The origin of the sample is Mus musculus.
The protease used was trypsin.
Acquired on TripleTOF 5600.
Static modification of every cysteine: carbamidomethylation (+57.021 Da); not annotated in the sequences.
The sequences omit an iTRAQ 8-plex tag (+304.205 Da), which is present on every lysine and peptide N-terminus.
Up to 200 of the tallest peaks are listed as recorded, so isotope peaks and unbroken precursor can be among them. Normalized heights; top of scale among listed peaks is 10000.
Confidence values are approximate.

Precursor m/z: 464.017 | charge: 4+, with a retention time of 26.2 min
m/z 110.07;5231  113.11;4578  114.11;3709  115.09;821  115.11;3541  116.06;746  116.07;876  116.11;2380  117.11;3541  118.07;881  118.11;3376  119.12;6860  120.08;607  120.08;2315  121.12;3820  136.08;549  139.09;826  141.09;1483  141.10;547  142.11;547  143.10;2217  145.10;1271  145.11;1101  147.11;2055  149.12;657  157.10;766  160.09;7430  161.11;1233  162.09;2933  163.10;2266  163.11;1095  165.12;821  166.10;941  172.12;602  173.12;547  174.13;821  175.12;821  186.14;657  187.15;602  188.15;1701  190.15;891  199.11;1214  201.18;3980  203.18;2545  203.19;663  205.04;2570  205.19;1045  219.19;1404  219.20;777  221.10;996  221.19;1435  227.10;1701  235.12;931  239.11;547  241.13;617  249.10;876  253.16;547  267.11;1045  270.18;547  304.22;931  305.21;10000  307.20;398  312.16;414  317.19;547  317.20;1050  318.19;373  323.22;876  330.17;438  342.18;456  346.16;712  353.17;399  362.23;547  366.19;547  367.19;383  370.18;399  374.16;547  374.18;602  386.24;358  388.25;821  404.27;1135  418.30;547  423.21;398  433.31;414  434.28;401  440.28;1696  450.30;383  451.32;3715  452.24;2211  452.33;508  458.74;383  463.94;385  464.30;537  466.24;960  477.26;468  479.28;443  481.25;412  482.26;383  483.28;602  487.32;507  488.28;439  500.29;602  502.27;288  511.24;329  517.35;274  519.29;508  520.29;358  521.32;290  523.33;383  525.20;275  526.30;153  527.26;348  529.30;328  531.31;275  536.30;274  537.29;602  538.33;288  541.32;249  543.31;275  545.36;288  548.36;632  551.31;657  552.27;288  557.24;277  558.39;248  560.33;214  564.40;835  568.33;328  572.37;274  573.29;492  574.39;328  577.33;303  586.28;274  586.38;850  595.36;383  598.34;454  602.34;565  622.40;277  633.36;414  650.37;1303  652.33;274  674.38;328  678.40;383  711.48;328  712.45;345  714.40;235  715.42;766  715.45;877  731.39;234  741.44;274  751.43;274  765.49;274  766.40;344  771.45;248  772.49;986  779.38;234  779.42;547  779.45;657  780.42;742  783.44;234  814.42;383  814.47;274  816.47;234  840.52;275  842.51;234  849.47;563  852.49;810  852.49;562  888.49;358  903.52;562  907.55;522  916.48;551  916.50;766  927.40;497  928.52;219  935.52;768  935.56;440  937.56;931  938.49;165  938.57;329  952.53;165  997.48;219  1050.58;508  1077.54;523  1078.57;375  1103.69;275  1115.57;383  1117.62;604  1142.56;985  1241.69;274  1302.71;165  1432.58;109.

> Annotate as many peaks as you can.
451.32 y1 +K; 564.40 y2 +L; 840.52 y4 +EF; 937.56 y5 +P; 602.34 y7^2 +EH; 1302.71 y8 +V; 452.24 b1 +M(+15.99); 551.31 b2 +V; 650.37 b3 +V; 779.42 b4 +E; 916.48 b5 +H; 458.74 b5^2; 1142.56 b7 +PE; 529.30 y6-17^2; 586.38 b3-64; 715.42 b4-64; 1078.57 b7-64; 523.33 a2; 751.43 a4; 888.49 a5; 110.07 immonium H; 305.21 intact tag; 113.11 reporter ion; 114.11 reporter ion; 115.11 reporter ion; 116.11 reporter ion; 117.11 reporter ion; 118.11 reporter ion; 119.12 reporter ion; 121.12 reporter ion; 938.57 y5 iso1

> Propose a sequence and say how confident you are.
{"M(+15.99)VVEHPEFLK": "99%"}

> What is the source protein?
Gelsolin (Gsn, P13020), residues 50 to 59 (shared; other genes: 1).

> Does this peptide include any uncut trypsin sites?
No missed cleavages.

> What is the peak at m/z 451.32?
It is y1 at m/z 451.32: the last residue (K), charge 1+.